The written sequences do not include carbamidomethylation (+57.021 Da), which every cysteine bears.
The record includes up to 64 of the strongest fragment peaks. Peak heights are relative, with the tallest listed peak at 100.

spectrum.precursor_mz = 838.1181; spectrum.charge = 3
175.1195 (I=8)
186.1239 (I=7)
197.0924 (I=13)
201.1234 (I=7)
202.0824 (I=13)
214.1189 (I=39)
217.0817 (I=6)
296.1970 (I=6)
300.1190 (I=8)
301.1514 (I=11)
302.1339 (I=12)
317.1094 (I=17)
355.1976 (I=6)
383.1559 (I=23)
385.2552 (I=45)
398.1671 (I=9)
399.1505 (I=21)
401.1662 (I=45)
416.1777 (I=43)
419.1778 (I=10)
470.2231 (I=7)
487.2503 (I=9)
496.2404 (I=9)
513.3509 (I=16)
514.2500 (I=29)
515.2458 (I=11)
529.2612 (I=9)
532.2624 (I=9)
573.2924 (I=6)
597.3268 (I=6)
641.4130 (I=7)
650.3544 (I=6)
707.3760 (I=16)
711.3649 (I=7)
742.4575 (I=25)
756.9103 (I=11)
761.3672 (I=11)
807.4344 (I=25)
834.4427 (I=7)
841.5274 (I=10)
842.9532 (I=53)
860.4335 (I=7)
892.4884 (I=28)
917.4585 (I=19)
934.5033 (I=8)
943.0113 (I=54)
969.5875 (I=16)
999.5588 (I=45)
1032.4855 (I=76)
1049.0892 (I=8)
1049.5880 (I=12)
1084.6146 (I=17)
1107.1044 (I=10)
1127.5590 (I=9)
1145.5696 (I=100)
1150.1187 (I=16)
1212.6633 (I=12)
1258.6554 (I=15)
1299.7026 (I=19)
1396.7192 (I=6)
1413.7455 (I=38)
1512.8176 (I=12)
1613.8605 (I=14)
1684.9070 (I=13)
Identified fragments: y1 +R (175.12); y3 +PL (385.26); y4 +K (513.35); y5 +Q (641.41); y6 +T (742.46); y7 +V (841.53); y8 +Q (969.59); y9 +D (1084.61); y10 +Q (1212.66); y11 +S (1299.70); y11++ (650.35); y12 +N (1413.75); y12++ (707.38); y13 +V (1512.82); y13++ (756.91); y14 +T (1613.86); y14++ (807.43); y15 +A (1684.91); y15++ (842.95); y16++ +V (892.49); y17++ +T (943.01); y18++ +L (999.56); y19++ +V (1049.09); y21++ +SD (1150.12); b2 +VN (214.12); b3 +S (301.15); b4 +D (416.18); b5 +V (515.25); y12-NH3 (1396.72); y15-NH3++ (834.44); y17-NH3++ (934.50); b2-NH3 (197.09); b4-H2O (398.17); b4-NH3 (399.15); b7-H2O (711.36); a2 (186.12); a5 (487.25); int(TV) (201.12); int(NS) (202.08); int(SDV) (302.13); int(NSD) (317.11); y19++ iso1 (1049.59)
Top hit: VNSDVLTVATVNSQDQVTQKPLR [confident]
Chemical formula: C106H182N32O38 | Precursor error: +1.3 ppm | Matched intensity: 64% | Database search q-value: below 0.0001
Probably co-isolated: DTTTIIDGVGEEDAIK, charge 2, m/z 838.92; its peaks: b2 (217.08); b4 (419.18); b5 (532.26); y7 (761.37); y8 (860.43); y9 (917.46); y10 (1032.49); y11 (1145.57); y12 (1258.66)

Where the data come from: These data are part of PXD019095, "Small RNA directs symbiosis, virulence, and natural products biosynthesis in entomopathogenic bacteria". The specimen is from Photorhabdus laumondii. The enzyme used for digestion was trypsin. The instrument in this experiment was Q Exactive.